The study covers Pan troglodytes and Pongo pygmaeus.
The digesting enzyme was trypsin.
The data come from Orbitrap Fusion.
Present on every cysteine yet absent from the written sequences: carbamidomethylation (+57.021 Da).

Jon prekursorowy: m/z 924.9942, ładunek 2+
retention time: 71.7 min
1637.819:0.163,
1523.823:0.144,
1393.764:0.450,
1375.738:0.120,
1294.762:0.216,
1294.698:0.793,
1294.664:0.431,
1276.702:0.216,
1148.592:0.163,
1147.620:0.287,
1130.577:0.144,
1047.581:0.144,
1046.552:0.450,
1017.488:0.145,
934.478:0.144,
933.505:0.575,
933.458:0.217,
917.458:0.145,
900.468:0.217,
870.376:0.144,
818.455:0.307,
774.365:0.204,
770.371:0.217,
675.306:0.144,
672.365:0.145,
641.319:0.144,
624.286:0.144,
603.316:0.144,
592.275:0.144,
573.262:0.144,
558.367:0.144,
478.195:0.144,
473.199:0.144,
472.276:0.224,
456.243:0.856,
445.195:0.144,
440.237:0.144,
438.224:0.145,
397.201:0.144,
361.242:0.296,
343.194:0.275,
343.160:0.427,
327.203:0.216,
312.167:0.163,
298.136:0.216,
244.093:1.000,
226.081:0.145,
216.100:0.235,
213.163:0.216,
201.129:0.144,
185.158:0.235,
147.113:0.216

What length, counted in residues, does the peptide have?
16 residues.

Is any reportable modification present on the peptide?
No modification to report.

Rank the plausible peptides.
LVNEVFTIDDTLQTLK, confident, 99%

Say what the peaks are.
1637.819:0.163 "unknown",
1523.823:0.144 "unknown",
1393.764:0.450 "y_12",
1375.738:0.120 "y_12-H2O",
1294.762:0.216 "unknown",
1294.698:0.793 "y_11",
1294.664:0.431 "unknown",
1276.702:0.216 "y_11-H2O",
1148.592:0.163 "unknown",
1147.620:0.287 "y_10",
1130.577:0.144 "y_10-NH3",
1047.581:0.144 "unknown",
1046.552:0.450 "y_9",
1017.488:0.145 "unknown",
934.478:0.144 "unknown",
933.505:0.575 "y_8",
933.458:0.217 "unknown",
917.458:0.145 "unknown",
900.468:0.217 "unknown",
870.376:0.144 "unknown",
818.455:0.307 "y_7",
774.365:0.204 "unknown",
770.371:0.217 "unknown",
675.306:0.144 "unknown",
672.365:0.145 "unknown",
641.319:0.144 "unknown",
624.286:0.144 "unknown",
603.316:0.144 "unknown",
592.275:0.144 "unknown",
573.262:0.144 "unknown",
558.367:0.144 "unknown",
478.195:0.144 "unknown",
473.199:0.144 "unknown",
472.276:0.224 "y_4-NH3",
456.243:0.856 "b_4",
445.195:0.144 "internal-TIDD",
440.237:0.144 "unknown",
438.224:0.145 "unknown",
397.201:0.144 "unknown",
361.242:0.296 "y_3",
343.194:0.275 "unknown",
343.160:0.427 "internal-VNE",
327.203:0.216 "b_3",
312.167:0.163 "unknown",
298.136:0.216 "unknown",
244.093:1.000 "internal-NE",
226.081:0.145 "internal-NE-H2O",
216.100:0.235 "unknown",
213.163:0.216 "b_2",
201.129:0.144 "unknown",
185.158:0.235 "unknown",
147.113:0.216 "y_1"

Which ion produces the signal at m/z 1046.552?
Identity of m/z 1046.552: y_9 - the last 9 residues (IDDTLQTLK), charge 1+.

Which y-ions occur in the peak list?
y1, y3, y7, y8, y9, y10, y11 and y12.

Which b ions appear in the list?
b2, b3 and b4.